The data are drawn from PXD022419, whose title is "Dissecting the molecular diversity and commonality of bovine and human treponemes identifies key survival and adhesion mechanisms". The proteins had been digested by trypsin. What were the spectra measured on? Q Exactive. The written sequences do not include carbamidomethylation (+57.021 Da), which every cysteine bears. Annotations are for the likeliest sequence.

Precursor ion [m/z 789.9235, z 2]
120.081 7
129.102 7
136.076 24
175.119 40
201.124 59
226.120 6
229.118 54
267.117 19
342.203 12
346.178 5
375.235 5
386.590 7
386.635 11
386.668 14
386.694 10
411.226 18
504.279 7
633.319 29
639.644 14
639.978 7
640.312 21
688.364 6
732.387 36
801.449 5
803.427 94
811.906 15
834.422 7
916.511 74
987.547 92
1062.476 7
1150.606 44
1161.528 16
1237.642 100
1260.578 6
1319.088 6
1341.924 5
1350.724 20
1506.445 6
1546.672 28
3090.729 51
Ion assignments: 136.08 [immonium Y], 175.12 [y1+], 201.12 [a2+], 229.12 [b2+], 342.20 [b3+], 375.24 [y3+], 411.23 [b4-H2O+], 504.28 [y4+], 633.32 [y5+], 732.39 [y6+], 803.43 [y7+], 916.51 [y8+], 987.55 [y9+], 1150.61 [y10+], 1237.64 [y11+], 1350.72 [y12+]
Possible peptides:
1) DILSYAIAVEELSR: 99%
Mods: none | Calculated monoisotopic mass: 1577.8301 Da | Mass error: +1.5 ppm | Matched intensity: 71% | Bonds covered: 11 of 13 | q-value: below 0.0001 | Neutral mass: 1577.832 Da